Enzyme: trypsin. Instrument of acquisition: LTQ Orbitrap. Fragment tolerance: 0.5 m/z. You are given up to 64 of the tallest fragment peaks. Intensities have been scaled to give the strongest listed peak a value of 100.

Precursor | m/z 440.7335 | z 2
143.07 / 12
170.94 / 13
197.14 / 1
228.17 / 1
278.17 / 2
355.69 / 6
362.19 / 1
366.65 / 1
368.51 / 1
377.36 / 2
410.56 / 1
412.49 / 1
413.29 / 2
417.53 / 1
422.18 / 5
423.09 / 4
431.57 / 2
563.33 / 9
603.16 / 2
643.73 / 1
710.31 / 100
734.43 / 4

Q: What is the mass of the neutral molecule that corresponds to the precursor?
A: 879.452 Da. Working: subtract the proton mass 1.00728 from the m/z, then multiply by 2.

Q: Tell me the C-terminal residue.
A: Residue: lysine (K).

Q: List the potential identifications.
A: GIFDAVMK [high, 99%]

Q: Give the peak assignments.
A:
mz,ion
143.07,a2
170.94,b2
278.17,y2
355.69,y6^2+
377.36,y3
563.33,y5
710.31,y6
734.43,b7

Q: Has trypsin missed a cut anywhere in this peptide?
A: Missed sites: 0.

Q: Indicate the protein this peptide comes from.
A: Eukaryotic translation initiation factor isoform 4G-1 (Os04g0499300, Q84PB3), residues 759 to 766 (other genes whose proteins hold it: 2).

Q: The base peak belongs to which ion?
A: The peak at m/z 710.31 comes from y6, that is, the last 6 residues (FDAVMK), charge 1+.

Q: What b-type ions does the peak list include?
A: b2 and b7.